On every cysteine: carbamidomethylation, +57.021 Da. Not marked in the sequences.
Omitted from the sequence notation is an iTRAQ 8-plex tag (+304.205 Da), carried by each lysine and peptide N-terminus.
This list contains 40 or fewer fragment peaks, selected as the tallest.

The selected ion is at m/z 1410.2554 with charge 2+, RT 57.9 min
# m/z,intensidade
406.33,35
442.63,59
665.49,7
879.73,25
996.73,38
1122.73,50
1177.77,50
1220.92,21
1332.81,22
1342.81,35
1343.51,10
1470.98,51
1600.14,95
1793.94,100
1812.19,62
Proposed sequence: TSGDTLELVEESLDLNLLNNAVR
Posterior probability: 90%
Runners-up: nothing close
Theoretical neutral mass: 2818.4867 Da; Bond coverage: 7 of 22; From protein: Nucleoporin 160 (Nup160, D3ZBL6); Precursor neutral mass: 2818.496 Da; Order not shown by the fragments: S2-D4, T5-L6, L8-V9, E11-D14, L15-R23
Peaks accounted for:
1470.98 y13
1600.14 y14
1812.19 y16
406.33 b1
665.49 b4
879.73 b6
1220.92 b9
1793.94 b14
1332.81 b10-NH3

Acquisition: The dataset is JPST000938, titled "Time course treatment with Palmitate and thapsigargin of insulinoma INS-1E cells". The specimen is from Rattus rattus. Sample conditions: material: INS-1E insulinoma cells; strain: INS-1E. Proteins were cut into peptides with trypsin. Acquisition details: instrument LTQ Orbitrap Velos, fragmentation CID. Low-resolution MS/MS; allow 0.5 m/z on fragment masses.